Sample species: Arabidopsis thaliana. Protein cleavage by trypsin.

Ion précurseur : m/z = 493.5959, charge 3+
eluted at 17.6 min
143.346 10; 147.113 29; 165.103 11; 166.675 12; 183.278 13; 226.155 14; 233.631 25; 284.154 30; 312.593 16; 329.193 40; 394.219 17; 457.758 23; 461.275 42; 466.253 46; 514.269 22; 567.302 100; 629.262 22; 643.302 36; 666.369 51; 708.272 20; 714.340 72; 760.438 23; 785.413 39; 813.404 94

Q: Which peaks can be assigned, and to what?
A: y3 +GPR 329.193, y3^2 165.103, y4 +H 466.253, y4^2 233.631, y5 +T 567.302, y5^2 284.154, y6 +V 666.369, b4 514.269, b5 +E 643.302, b6 +A 714.340, b7 +V 813.404, a7 785.413

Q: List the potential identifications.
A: RVEEEAVVTHGPR
Match confidence: 99%

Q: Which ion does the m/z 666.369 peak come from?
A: Peak at m/z 666.369, assigned y6: the last 6 residues (VTHGPR), charge 1+.

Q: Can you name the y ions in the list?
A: y3, y4, y5 and y6.